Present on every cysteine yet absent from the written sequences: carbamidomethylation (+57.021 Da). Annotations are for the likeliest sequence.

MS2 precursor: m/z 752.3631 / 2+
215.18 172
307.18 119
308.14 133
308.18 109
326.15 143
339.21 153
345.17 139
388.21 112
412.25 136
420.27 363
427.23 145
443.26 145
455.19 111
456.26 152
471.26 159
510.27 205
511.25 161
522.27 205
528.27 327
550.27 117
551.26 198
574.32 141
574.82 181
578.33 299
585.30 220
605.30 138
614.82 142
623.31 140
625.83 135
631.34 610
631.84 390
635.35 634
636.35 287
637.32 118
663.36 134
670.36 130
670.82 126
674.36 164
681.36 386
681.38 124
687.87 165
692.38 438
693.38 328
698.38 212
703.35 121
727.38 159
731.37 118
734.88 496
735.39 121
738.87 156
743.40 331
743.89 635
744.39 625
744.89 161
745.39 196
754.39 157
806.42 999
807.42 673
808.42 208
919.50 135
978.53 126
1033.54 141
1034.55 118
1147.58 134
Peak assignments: a2 (215.18); y2 (307.18); b3-H2O (339.21); y3 (420.27); a4 (443.26); b4 (471.26); b5-H2O (510.27); b5 (528.27); y12^2+ (574.32); y5 (578.33); b6 (585.30); y13^2+ (631.34); y6 (635.35); y6 13C (636.35); a7 (670.36); y7-H2O (674.36); b7-NH3 (681.36); y14^2+ (687.87); y7 (692.38); b7 (698.38); prec-H2O^2+ (743.40); y8 (806.42); y8 13C (807.42); y9 (919.50); y11 (1033.54); y11 13C (1034.55); y12 (1147.58)
Best candidate: ELNNGGINGGGTLCK
Conf.: very strong, 99%
Next best: nothing close
Mods: only the fixed ones | Chemical formula: C60H102N20O23S | Calculated monoisotopic mass: 1502.7147 Da | Mass error: -2.1 ppm | Explained intensity: 53% | Backbone bonds with an ion: 12 of 14 | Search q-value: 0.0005 | Protein: Glutamine sensor PIB2 (PIB2, P53191) | Species: Saccharomyces cerevisiae | Order taken from the database: G11-T12, C14-K15

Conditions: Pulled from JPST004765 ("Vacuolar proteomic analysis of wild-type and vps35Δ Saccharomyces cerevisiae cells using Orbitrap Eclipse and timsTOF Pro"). Derived from Saccharomyces cerevisiae. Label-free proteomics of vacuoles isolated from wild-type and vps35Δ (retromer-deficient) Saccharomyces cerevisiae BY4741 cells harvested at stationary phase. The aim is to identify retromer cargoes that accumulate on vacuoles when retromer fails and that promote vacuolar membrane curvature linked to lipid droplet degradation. Conditions of this sample: strain: BY4741; material: isolated vacuoles; genotype: vps35 deletion; time: stationary phase. Digestion was done with trypsin. MS2 resolution: low (0.5 m/z tolerance).